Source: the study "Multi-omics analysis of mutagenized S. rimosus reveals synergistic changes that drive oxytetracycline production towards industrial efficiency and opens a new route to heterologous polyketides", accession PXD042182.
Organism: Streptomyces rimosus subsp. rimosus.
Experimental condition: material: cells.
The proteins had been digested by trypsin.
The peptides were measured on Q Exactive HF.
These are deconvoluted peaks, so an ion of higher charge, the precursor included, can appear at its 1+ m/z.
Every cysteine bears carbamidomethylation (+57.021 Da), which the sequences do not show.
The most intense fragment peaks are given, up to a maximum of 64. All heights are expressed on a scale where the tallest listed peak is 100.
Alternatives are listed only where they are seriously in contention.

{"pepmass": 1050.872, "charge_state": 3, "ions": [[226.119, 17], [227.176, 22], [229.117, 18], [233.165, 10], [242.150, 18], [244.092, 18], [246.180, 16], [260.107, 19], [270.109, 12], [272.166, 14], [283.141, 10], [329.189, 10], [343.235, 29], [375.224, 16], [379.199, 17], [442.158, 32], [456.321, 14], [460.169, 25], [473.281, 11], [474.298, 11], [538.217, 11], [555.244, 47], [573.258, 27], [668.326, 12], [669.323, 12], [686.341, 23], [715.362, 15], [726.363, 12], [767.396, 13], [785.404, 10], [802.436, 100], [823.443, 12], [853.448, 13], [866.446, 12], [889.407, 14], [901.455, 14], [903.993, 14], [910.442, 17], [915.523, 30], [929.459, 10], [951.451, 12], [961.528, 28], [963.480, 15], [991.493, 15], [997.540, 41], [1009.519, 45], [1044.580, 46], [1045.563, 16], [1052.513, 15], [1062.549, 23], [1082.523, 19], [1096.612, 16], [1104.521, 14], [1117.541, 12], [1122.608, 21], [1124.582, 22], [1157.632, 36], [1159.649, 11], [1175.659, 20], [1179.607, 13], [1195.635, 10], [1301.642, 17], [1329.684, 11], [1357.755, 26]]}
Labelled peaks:
  246.180 y2
  375.224 y3
  474.298 y4
  802.436 y8
  915.523 y9
  1157.632 y11
  1357.755 y13
  460.169 b4
  573.258 b5
  686.341 b6
  785.404 b7
  442.158 b4-H2O
  555.244 b5-H2O
  668.326 b6-H2O
  767.396 b7-H2O
Ranking:
1. DDQTILVFDLGGGTFDVSLLEIGDGVVEVK, fairly high
Modifications: none | Theoretical neutral mass: 3149.6020 Da | Bond coverage: 11 of 29 | Protein: Chaperone protein DnaK (dnaK1, A0ABY3Z805) | Protein positions: 160-189 | Taxon: Streptomyces rimosus